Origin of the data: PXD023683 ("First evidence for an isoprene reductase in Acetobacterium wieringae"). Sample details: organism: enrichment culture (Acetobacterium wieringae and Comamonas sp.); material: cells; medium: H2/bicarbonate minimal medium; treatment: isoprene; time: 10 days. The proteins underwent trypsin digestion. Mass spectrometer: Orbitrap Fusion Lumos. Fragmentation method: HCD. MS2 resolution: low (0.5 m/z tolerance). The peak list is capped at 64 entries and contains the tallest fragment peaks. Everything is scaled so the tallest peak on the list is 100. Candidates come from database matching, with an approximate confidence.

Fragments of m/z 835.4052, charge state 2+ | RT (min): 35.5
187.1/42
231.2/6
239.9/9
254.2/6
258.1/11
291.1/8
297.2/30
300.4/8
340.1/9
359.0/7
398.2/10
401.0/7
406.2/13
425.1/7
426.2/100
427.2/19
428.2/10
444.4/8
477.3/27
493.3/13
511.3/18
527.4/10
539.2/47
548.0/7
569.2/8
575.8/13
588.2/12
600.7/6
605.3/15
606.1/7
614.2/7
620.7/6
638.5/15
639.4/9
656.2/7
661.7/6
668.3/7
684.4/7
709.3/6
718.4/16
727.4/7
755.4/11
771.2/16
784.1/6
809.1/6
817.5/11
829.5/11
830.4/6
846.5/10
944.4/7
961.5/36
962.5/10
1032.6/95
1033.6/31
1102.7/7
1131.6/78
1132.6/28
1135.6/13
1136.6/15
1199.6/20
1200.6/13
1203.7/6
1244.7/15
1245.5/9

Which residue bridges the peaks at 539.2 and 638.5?
gap=99.3; residue=valine (V); residue mass=99.1

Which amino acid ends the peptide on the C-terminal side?
It is lysine (K).

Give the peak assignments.
* 291.1 = y3
* 406.2 = y4
* 477.3 = y5
* 605.3 = y6
* 718.4 = y7
* 846.5 = y8
* 961.5 = y9
* 1032.6 = y10
* 1131.6 = y11
* 1244.7 = y12
* 297.2 = b4
* 426.2 = b5
* 539.2 = b6
* 638.5 = b7
* 709.3 = b8
* 187.1 = y2-NH3
* 588.2 = y6-NH3
* 829.5 = y8-NH3
* 944.4 = y9-NH3
* 398.2 = a5
* 511.3 = a6
* 427.2 = b5 isotope
* 606.1 = y6 isotope
* 830.4 = y8-NH3 isotope
* 962.5 = y9 isotope
* 1033.6 = y10 isotope
* 1132.6 = y11 isotope
* 1245.5 = y12 isotope

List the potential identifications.
[Gln->pyro-Glu]-QGAGEIVADQLQADSGK - near certain

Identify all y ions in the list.
y3, y4, y5, y6, y7, y8, y9, y10, y11 and y12.

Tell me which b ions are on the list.
b4, b5, b6, b7 and b8.

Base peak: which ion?
The ion b5 gives the peak at m/z 426.2; it corresponds to the first 5 residues (QGAGE), charge 1+.

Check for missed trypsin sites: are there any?
No missed sites.